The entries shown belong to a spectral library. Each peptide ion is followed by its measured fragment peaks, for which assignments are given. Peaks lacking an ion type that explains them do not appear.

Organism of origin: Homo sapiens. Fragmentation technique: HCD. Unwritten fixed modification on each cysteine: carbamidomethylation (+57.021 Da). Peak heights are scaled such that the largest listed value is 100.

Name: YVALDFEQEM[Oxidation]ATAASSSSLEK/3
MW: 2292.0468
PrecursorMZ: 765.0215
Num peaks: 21
102.055 18 E immonium
120.080 36 F immonium
129.102 26 y1-H2O
136.075 77 Y immonium
145.096 7 int. AT-CO
147.113 31 y1
173.091 13 int. AT
235.143 100 a2
263.139 54 b2
276.155 14 y2
300.154 7 int. ALD
334.174 44 b3
562.286 13 b5
563.296 13 y5
650.333 17 y6
737.367 37 y7
808.403 67 y8
879.443 46 y9
980.495 28 y10
1051.511 17 y11
1095.480 17 b9
Estimated confidence: 0.99

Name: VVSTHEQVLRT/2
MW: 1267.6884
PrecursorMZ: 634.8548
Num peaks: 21
110.072 27 H immonium
171.150 66 a2
199.145 32 b2
239.115 6 int. TH
276.167 9 y2
286.177 7 b3
389.252 12 y3
441.744 57 y7(2+)
488.320 9 y4
492.268 20 y8(2+)
526.780 8 y9-H2O(2+)
535.784 53 y9(2+)
576.313 6 y10-H2O(2+)
585.319 26 y10(2+)
616.380 31 y5
625.848 7 parent-H2O(2+)
745.421 60 y6
882.480 46 y7
983.528 20 y8
1052.550 6 y9-H2O
1070.560 100 y9
Estimated confidence: 0.99

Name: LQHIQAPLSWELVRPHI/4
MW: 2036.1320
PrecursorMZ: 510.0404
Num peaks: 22
159.092 44 W immonium
183.149 74 int. PL-CO
211.144 30 int. PL
246.124 37 int. SW-CO
274.120 38 int. SW
298.177 20 int. PLS
310.680 22 b5(2+)
366.215 30 y3
379.210 79 b3
449.590 36 y11(3+)
492.299 21 b4
522.316 42 y4
568.815 62 y9(2+)
620.351 28 b5
621.385 60 y5
625.359 26 y10(2+)
673.883 41 y11(2+)
691.390 58 b6
734.468 81 y6
863.509 100 y7
1049.590 43 y8
1136.624 70 y9
Estimated confidence: 0.99